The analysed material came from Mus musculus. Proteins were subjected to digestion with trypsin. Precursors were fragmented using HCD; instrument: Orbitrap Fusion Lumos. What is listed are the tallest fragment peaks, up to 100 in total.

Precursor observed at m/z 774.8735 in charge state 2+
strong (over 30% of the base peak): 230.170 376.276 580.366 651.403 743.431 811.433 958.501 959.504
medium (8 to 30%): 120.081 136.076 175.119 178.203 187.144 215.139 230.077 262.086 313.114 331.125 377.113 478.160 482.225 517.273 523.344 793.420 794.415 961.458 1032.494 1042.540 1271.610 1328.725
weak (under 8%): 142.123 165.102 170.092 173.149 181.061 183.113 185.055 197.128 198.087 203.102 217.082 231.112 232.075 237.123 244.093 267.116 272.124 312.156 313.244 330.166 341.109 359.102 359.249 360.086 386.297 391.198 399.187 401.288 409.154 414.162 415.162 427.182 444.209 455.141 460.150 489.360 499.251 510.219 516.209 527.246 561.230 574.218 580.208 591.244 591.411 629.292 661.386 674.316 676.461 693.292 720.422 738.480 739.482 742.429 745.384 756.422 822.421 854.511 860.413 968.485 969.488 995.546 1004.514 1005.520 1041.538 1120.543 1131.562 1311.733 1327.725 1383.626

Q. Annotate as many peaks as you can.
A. 376.28 = y1 +K[+229.1629]; 523.34 = y2 +F; 580.37 = y3 +G; 651.40 = y4 +A; 811.43 = y5 +C[+57.0215]; 958.50 = y6 +F; 215.14 = b2 +IT; 330.17 = b3 +D; 444.21 = b4 +N; 591.24 = b5 +M[+15.9949]; 359.25 = y1-NH3; 1041.54 = y7-CH4SO; 197.13 = b2-H2O; 312.16 = b3-H2O; 427.18 = b4-NH3; 527.25 = b5-CH4SO; 574.22 = b5-NH3; 674.32 = b6-CH4SO; 187.14 = a2; 217.08 = internal-TD; 230.08 = internal-DN; 232.08 = internal-C[+57.0215]A; 262.09 = internal-NM[+15.9949]; 313.11 = internal-TDN-H2O; 331.13 = internal-TDN; 377.11 = internal-DNM[+15.9949]; 409.15 = internal-NM[+15.9949]F; 455.14 = internal-M[+15.9949]FC[+57.0215]; 478.16 = internal-TDNM[+15.9949]; 120.08 = F immonium; 230.17 = tag ion

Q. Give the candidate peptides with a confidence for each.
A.
  ITDNM[+15.9949]FC[+57.0215]AGFK[+229.1629] - 0.99

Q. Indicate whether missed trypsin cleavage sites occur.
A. None.

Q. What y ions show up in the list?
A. y1, y2, y3, y4, y5 and y6.